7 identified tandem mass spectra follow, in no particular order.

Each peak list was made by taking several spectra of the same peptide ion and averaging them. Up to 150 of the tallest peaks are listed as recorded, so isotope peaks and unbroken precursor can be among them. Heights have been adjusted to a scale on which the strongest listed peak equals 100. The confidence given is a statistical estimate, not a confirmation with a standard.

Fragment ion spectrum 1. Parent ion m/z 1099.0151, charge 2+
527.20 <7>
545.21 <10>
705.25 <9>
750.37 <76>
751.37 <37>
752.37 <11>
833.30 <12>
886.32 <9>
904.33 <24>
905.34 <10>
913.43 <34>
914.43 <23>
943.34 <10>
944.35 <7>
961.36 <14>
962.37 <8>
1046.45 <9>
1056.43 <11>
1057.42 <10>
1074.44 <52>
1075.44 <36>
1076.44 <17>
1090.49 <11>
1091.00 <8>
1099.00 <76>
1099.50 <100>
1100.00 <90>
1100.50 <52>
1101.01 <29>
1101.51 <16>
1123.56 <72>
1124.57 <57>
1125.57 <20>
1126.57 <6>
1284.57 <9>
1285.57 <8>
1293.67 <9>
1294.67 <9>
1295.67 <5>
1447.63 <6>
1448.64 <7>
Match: ESQAEC[+57.0215]QAGLPIYPYDSLR
Estimated confidence: fairly confident
Other contenders: none
PTMs: carbamidomethylation on C6
Formula: C95H145N25O33S
Intensity explained: 96%
Identified fragments: [(527.20, "b5-H2O"), (545.21, "b5"), (705.25, "b6"), (750.37, "y6"), (751.37, "y6 13C"), (752.37, "y6 13C2"), (833.30, "b7"), (886.32, "b8-H2O"), (904.33, "b8"), (905.34, "b8 13C"), (913.43, "y7"), (914.43, "y7 13C"), (943.34, "b9-H2O"), (944.35, "b9-H2O 13C"), (961.36, "b9"), (962.37, "b9 13C"), (1046.45, "a10"), (1056.43, "b10-H2O"), (1057.42, "b10-H2O 13C"), (1074.44, "b10"), (1075.44, "b10 13C"), (1076.44, "b10 13C2"), (1090.49, "precursor-NH3++"), (1091.00, "precursor-NH3++ 13C"), (1099.00, "precursor++"), (1099.50, "precursor++ 13C"), (1100.00, "precursor++ 13C2"), (1100.50, "precursor++ 13C3"), (1123.56, "y9"), (1124.57, "y9 13C"), (1125.57, "y9 13C2"), (1126.57, "y9 13C3"), (1284.57, "b12"), (1285.57, "b12 13C"), (1293.67, "y11"), (1294.67, "y11 13C"), (1295.67, "y11 13C2"), (1447.63, "b13"), (1448.64, "b13 13C")]

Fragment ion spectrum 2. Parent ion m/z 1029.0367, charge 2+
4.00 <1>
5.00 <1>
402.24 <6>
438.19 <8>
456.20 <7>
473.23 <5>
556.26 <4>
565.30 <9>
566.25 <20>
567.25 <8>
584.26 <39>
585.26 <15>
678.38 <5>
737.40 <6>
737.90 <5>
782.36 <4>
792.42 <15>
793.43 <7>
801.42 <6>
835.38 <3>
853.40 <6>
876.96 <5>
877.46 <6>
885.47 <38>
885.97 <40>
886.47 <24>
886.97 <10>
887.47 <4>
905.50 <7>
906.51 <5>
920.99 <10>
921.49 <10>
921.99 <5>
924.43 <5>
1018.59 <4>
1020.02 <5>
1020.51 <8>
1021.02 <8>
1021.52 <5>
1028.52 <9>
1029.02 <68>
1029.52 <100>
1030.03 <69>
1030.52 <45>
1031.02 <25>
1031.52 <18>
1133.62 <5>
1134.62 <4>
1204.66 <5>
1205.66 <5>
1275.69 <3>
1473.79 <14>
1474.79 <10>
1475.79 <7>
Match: ESAPAQPTAADLINLYNIR
Estimated confidence: confident
Other contenders: none
PTMs: none
Formula: C90H145N25O30
Intensity explained: 92%
Identified fragments: [(402.24, "y3"), (438.19, "b5-H2O"), (456.20, "b5"), (556.26, "a6"), (565.30, "y4"), (566.25, "b6-H2O"), (567.25, "b6-H2O 13C"), (584.26, "b6"), (585.26, "b6 13C"), (678.38, "y5"), (737.40, "y13++"), (737.90, "y13++ 13C"), (782.36, "b8"), (792.42, "y6"), (793.43, "y6 13C"), (801.42, "y14++"), (835.38, "b9-H2O"), (853.40, "b9"), (876.96, "y16-NH3++"), (877.46, "y16-NH3++ 13C"), (885.47, "y16++"), (885.97, "y16++ 13C"), (886.47, "y16++ 13C2"), (886.97, "y16++ 13C3"), (905.50, "y7"), (906.51, "y7 13C"), (920.99, "y17++"), (921.49, "y17++ 13C"), (921.99, "y17++ 13C2"), (924.43, "b10"), (1018.59, "y8"), (1020.02, "precursor-H2O++"), (1020.51, "precursor-NH3++"), (1021.02, "precursor-NH3++ 13C"), (1021.52, "precursor-NH3++ 13C2"), (1029.02, "precursor++"), (1029.52, "precursor++ 13C"), (1030.03, "precursor++ 13C2"), (1030.52, "precursor++ 13C3"), (1133.62, "y9"), (1134.62, "y9 13C"), (1204.66, "y10"), (1205.66, "y10 13C"), (1275.69, "y11"), (1473.79, "y13"), (1474.79, "y13 13C"), (1475.79, "y13 13C2")]

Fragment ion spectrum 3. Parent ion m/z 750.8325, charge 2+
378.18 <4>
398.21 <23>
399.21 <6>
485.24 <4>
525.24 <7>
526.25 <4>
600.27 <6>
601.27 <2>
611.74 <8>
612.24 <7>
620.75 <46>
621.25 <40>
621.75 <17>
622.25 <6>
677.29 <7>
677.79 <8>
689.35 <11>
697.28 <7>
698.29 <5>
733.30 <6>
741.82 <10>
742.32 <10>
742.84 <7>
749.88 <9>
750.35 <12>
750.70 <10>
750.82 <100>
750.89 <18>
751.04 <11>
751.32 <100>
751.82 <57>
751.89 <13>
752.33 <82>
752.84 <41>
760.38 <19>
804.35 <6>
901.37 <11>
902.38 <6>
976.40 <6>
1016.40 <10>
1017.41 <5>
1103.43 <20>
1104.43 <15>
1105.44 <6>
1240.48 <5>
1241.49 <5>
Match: FLHSDGFGDFC[+57.0215]AK
Estimated confidence: confident
Other contenders: none
PTMs: carbamidomethylation on C11
Formula: C68H93N17O20S
Intensity explained: 81%
Identified fragments: [(378.18, "y3"), (398.21, "b3"), (399.21, "b3 13C"), (485.24, "b4"), (525.24, "y4"), (526.25, "y4 13C"), (600.27, "b5"), (601.27, "b5 13C"), (611.74, "y11-H2O++"), (612.24, "y11-H2O++ 13C"), (620.75, "y11++"), (621.25, "y11++ 13C"), (621.75, "y11++ 13C2"), (622.25, "y11++ 13C3"), (677.29, "y12++"), (677.79, "y12++ 13C"), (697.28, "y6"), (698.29, "y6 13C"), (741.82, "precursor-H2O++"), (742.32, "precursor-H2O++ 13C"), (750.82, "precursor++"), (751.32, "precursor++ 13C"), (751.82, "precursor++ 13C2"), (752.33, "precursor++ 13C3"), (804.35, "b7"), (901.37, "y8"), (902.38, "y8 13C"), (976.40, "b9"), (1016.40, "y9"), (1017.41, "y9 13C"), (1103.43, "y10"), (1104.43, "y10 13C"), (1105.44, "y10 13C2"), (1240.48, "y11"), (1241.49, "y11 13C")]

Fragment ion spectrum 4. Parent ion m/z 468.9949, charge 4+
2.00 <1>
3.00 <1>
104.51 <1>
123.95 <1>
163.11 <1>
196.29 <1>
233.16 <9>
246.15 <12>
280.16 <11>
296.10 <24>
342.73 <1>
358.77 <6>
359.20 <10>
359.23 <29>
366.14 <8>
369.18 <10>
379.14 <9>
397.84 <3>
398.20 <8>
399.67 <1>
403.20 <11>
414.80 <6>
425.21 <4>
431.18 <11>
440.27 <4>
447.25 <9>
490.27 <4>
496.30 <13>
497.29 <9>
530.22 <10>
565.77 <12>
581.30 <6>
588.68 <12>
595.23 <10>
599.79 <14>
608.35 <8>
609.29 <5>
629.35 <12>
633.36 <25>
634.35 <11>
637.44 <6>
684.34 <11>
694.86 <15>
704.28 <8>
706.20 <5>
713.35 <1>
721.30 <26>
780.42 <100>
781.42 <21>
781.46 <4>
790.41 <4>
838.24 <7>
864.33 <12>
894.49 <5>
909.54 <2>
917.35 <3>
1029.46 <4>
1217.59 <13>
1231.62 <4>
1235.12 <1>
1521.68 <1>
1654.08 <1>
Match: FIPEGLC[+57.0215]YIFHHLAR
Estimated confidence: fairly confident
Other contenders: none
PTMs: carbamidomethylation on C7
Formula: C89H129N23O20S
Intensity explained: 37%
Identified fragments: [(233.16, "a2"), (246.15, "y2"), (359.23, "y3"), (447.25, "y7++"), (496.30, "y4"), (633.36, "y5"), (780.42, "y6"), (781.42, "y6 13C")]

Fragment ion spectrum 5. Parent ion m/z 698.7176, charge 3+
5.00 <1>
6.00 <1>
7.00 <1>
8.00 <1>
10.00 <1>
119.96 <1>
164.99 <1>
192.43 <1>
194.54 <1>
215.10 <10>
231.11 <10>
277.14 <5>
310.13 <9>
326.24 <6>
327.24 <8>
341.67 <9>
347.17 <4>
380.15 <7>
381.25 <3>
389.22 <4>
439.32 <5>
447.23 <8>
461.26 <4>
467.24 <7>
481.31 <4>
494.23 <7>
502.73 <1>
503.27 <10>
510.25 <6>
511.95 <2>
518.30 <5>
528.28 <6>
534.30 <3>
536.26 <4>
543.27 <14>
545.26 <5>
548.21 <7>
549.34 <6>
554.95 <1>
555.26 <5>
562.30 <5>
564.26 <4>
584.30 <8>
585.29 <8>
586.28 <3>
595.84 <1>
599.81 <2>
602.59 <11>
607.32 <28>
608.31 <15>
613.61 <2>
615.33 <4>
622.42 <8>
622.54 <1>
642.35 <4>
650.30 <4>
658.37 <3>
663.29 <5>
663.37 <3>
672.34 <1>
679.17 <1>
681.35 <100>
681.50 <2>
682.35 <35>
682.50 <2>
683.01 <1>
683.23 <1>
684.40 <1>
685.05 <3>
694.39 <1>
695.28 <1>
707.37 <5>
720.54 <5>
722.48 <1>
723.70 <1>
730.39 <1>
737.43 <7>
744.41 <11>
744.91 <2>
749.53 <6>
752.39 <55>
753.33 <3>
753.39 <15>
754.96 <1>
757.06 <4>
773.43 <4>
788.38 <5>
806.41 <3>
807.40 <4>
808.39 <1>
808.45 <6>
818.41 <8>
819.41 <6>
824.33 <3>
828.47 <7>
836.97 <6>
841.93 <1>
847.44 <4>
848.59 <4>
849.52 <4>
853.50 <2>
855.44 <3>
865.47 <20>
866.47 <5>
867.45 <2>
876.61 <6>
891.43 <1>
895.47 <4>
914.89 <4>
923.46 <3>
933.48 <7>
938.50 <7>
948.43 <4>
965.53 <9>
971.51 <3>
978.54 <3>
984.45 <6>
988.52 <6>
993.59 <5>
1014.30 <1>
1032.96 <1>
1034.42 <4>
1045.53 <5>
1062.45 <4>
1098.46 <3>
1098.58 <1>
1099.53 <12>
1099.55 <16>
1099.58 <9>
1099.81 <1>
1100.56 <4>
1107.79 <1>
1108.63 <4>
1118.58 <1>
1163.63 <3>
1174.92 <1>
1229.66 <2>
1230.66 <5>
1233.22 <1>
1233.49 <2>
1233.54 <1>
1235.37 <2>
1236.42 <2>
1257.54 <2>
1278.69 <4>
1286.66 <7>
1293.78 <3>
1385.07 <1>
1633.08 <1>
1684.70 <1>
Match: FAGFALPNIGQLLAPGPPADK
Estimated confidence: confident
Other contenders: none
PTMs: none
Formula: C99H152N24O26
Intensity explained: 42%
Identified fragments: [(347.17, "internal-AGFA"), (494.23, "b5"), (510.25, "y5-NH3"), (584.30, "y6"), (607.32, "b6"), (608.31, "b6 13C"), (681.35, "y7"), (682.35, "y7 13C"), (744.41, "y15++"), (744.91, "y15++ 13C"), (752.39, "y8"), (753.39, "y8 13C"), (818.41, "b8"), (819.41, "b8 13C"), (865.47, "y9"), (866.47, "y9 13C"), (988.52, "b10"), (1099.55, "b11-NH3"), (1100.56, "b11-NH3 13C"), (1163.63, "y12"), (1229.66, "b12")]

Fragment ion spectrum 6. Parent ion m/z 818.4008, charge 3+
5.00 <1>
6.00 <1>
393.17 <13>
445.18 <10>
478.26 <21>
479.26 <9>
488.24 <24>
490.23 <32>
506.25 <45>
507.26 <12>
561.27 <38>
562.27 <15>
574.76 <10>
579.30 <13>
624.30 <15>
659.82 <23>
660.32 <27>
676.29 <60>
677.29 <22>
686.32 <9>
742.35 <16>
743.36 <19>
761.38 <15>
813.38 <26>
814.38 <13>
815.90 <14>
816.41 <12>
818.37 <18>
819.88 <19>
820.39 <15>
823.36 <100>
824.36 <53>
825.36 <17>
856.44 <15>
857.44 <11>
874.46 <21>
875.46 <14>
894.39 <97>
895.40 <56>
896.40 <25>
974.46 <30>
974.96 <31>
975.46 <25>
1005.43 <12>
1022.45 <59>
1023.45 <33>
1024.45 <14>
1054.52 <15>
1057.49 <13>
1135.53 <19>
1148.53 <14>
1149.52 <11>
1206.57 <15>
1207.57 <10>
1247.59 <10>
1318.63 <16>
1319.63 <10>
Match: FSGTLPASIGGC[+57.0215]VALQAFDASNNR
Estimated confidence: confident
Other contenders: none
PTMs: carbamidomethylation on C12
Formula: C105H165N31O35S
Intensity explained: 79%
Identified fragments: [(393.17, "b4"), (478.26, "a5"), (479.26, "a5 13C"), (488.24, "b5-H2O"), (490.23, "y4"), (506.25, "b5"), (507.26, "b5 13C"), (561.27, "y5"), (562.27, "y5 13C"), (676.29, "y6"), (677.29, "y6 13C"), (743.36, "b8-H2O"), (761.38, "b8"), (823.36, "y7"), (824.36, "y7 13C"), (825.36, "y7 13C2"), (856.44, "b9-H2O"), (857.44, "b9-H2O 13C"), (874.46, "b9"), (875.46, "b9 13C"), (894.39, "y8"), (895.40, "y8 13C"), (896.40, "y8 13C2"), (974.46, "y19++"), (974.96, "y19++ 13C"), (975.46, "y19++ 13C2"), (1005.43, "y9-NH3"), (1022.45, "y9"), (1023.45, "y9 13C"), (1024.45, "y9 13C2"), (1135.53, "y10"), (1148.53, "b12"), (1149.52, "b12 13C"), (1206.57, "y11"), (1207.57, "y11 13C"), (1247.59, "b13"), (1318.63, "b14"), (1319.63, "b14 13C")]

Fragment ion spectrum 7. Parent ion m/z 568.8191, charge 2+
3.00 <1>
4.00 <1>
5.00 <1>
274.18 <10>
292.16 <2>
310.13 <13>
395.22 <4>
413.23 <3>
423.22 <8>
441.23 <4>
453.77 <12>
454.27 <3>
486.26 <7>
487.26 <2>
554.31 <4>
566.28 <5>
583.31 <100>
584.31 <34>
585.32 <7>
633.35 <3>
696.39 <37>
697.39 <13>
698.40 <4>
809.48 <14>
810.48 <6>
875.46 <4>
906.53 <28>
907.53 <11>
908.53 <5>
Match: ETPLLPPDVR
Estimated confidence: confident
Other contenders: none
PTMs: none
Formula: C51H85N13O16
Intensity explained: 98%
Identified fragments: [(274.18, "y2"), (292.16, "y5++"), (310.13, "b3-H2O"), (413.23, "a4"), (423.22, "b4-H2O"), (441.23, "b4"), (453.77, "y8++"), (454.27, "y8++ 13C"), (486.26, "y4"), (487.26, "y4 13C"), (554.31, "b5"), (566.28, "y5-NH3"), (583.31, "y5"), (584.31, "y5 13C"), (585.32, "y5 13C2"), (633.35, "b6-H2O"), (696.39, "y6"), (697.39, "y6 13C"), (698.40, "y6 13C2"), (809.48, "y7"), (810.48, "y7 13C"), (906.53, "y8"), (907.53, "y8 13C"), (908.53, "y8 13C2")]

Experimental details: The origin of the sample is Zea mays. Fragmented using CID.